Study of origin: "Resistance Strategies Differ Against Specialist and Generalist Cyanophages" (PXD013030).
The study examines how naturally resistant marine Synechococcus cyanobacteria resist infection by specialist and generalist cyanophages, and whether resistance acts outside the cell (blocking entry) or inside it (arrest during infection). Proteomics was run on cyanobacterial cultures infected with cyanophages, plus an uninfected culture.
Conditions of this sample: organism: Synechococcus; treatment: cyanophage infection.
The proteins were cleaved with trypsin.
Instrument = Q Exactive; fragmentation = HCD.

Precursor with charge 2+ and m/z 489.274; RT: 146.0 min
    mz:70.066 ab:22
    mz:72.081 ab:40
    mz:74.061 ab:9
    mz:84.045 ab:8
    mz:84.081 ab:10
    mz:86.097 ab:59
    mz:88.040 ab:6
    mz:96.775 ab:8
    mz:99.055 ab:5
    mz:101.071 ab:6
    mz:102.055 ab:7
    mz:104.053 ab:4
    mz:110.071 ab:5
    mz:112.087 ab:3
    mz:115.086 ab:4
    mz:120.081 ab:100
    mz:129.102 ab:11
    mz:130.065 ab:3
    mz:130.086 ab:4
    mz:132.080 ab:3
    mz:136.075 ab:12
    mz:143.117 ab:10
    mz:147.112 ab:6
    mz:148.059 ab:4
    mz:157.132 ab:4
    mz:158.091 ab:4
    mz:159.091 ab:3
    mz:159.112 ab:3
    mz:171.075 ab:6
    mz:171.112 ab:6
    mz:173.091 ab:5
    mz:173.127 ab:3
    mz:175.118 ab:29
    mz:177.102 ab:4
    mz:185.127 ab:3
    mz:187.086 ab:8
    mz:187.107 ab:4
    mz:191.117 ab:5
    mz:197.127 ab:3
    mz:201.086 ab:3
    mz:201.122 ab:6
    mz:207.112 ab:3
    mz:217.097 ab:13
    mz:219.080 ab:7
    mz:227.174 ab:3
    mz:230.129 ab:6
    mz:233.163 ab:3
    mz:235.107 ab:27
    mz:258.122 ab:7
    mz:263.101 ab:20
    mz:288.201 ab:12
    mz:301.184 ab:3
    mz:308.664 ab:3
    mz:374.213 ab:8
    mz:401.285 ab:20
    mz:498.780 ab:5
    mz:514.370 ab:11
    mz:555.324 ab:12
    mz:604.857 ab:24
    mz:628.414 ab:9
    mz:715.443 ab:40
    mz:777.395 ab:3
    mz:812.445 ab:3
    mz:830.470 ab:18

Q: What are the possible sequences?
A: FDSNILIR
Match confidence: 99%
Runners-up: n/a

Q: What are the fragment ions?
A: 175.118 y1; 288.201 y2; 401.285 y3; 514.370 y4; 628.414 y5; 715.443 y6; 830.470 y7; 263.101 b2; 158.091 y1-NH3; 235.107 a2; 227.174 int. IL; 86.097 L/I immonium; 88.040 D immonium; 112.087 R-NH3 immonium; 120.081 F immonium